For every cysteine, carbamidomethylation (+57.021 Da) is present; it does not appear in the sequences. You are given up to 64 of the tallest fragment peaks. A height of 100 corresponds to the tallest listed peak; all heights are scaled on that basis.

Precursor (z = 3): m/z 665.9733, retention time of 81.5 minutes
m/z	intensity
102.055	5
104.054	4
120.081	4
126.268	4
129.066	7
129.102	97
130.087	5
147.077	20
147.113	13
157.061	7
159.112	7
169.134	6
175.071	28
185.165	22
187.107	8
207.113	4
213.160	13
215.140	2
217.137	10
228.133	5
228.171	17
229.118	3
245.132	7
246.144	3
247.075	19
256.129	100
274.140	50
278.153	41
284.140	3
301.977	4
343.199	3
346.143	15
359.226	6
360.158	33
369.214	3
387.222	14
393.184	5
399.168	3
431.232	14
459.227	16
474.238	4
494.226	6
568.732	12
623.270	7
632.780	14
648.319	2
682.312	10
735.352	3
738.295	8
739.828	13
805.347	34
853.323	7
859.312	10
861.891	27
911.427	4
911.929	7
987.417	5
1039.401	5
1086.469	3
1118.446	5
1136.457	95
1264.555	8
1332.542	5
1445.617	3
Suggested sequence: SSVLMDVKPWDDETDMK
Certainty: confident
Chemical formula: C85H134N20O31S2
Calculated mass: 1994.8965 Da
Error: +0.8 ppm
Cleavages seen: 15 of 16
Observed mass: 1994.898 Da
Residues the ladder does not order: none
Identified fragments: 147.113 is y1, 278.153 is y2, 393.184 is y3, 494.226 is y4, 623.270 is y5, 738.295 is y6, 853.323 is y7, 1039.401 is y8, 1136.457 is y9, 568.732 is y9++, 1264.555 is y10, 632.780 is y10++, 682.312 is y11++, 739.828 is y12++, 805.347 is y13++, 861.891 is y14++, 911.427 is y15++, 175.071 is b2, 274.140 is b3, 387.222 is b4, 129.102 is y1-H2O, 130.087 is y1-NH3, 1118.446 is y9-H2O, 157.061 is b2-H2O, 256.129 is b3-H2O, 369.214 is b4-H2O, 147.077 is a2, 246.144 is a3, 359.226 is a4, 159.112 is SV-CO internal, 185.165 is VL-CO internal, 187.107 is SV internal, 213.160 is VL internal, 217.137 is LM-CO internal, 228.171 is VK internal, 245.132 is LM internal, 247.075 is MD internal, 284.140 is PW internal, 343.199 is DVK internal, 346.143 is MDV internal, 360.158 is LMD internal, 399.168 is PWD internal, 431.232 is SVLM internal, 459.227 is VLMD internal, 474.238 is MDVK internal, 102.055 is Imm-E, 104.054 is Imm-M, 911.929 is y15++ isotope

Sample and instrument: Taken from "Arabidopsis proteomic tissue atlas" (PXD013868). Organism: Arabidopsis thaliana. Sample details: strain: Columbia-0; genotype: wild type. The proteins had been digested by trypsin. The measurements used Q Exactive HF as the mass spectrometer and HCD for fragmentation.